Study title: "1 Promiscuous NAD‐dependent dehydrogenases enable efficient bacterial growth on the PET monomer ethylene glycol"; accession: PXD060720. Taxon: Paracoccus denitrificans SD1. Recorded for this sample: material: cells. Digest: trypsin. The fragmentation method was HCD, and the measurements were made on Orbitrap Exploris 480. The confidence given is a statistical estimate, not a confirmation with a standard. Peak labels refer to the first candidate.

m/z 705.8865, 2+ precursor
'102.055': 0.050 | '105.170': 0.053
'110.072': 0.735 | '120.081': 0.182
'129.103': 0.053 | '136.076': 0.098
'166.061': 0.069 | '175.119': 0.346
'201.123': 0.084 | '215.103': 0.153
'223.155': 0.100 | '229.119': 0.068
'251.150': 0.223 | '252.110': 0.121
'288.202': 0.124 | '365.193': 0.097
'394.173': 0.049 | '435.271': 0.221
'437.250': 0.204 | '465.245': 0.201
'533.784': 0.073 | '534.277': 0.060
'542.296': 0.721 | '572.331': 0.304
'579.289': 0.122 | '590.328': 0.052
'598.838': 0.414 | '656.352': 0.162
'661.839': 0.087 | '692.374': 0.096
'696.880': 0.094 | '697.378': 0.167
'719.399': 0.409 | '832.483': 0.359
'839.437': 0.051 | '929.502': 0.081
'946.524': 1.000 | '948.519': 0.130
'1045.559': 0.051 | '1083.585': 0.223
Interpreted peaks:
* 110.072 = imm H
* 120.081 = imm F
* 175.119 = y1
* 201.123 = internal DL-CO
* 215.103 = b2
* 223.155 = internal LH-CO
* 229.119 = internal DL
* 251.150 = internal LH
* 252.110 = internal HN
* 288.202 = y2
* 365.193 = internal LHN
* 435.271 = y3
* 437.250 = a4
* 465.245 = b4
* 533.784 = y8-NH3 2+
* 542.296 = y8 2+
* 572.331 = y4
* 579.289 = b5
* 590.328 = y9-NH3 2+
* 598.838 = y9 2+
* 656.352 = y10 2+
* 692.374 = b6
* 696.880 = prec-H2O 2+
* 697.378 = prec-NH3 2+
* 719.399 = y5
* 832.483 = y6
* 839.437 = b7
* 929.502 = y7-NH3
* 946.524 = y7
* 1083.585 = y8
Call: VDLHNLFHFLR
How sure: 99%
Modifications: none
Formula: C67H99N19O15
Calculated mass: 1409.7568 Da
Error: +1.2 ppm
Protein: Flavin-dependent thymidylate synthase (thyX, A1B0K1)
Residues: 220-230
Species: Paracoccus denitrificans
Neutral mass: 1409.758 Da
Residues the ladder does not order: none